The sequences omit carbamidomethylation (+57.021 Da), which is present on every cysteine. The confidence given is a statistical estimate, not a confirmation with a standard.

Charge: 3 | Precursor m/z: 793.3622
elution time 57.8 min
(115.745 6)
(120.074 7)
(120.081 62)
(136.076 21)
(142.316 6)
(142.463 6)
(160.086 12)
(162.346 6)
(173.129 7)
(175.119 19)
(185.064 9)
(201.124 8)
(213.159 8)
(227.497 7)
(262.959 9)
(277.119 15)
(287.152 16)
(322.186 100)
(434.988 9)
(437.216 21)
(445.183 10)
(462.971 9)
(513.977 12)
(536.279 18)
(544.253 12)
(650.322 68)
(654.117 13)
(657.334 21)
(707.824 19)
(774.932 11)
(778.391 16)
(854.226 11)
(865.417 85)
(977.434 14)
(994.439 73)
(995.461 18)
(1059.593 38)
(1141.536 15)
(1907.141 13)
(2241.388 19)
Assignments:
ion	m/z
immonium F	120.08
immonium Y	136.08
internal-LS-CO	173.13
y1	175.12
internal-LS	201.12
internal-FE	277.12
y2	322.19
y3	437.22
y4	536.28
y5	650.32
y6	778.39
y7	865.42
y8-NH3	977.43
y9	1141.54
Plausible peptides:
#1 (carb)-WDAALSLCNYFESQNVDFR [0.90]
Mods: carbamylation on the N-terminus; Share of listed intensity explained: 55%; Source protein: EEF1A lysine methyltransferase 3 (EEF1AKMT3, Q96AZ1); Position in protein: 57-75; Protein's organism: Homo sapiens

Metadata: The sample originates from Homo sapiens. The fragmentation method was HCD.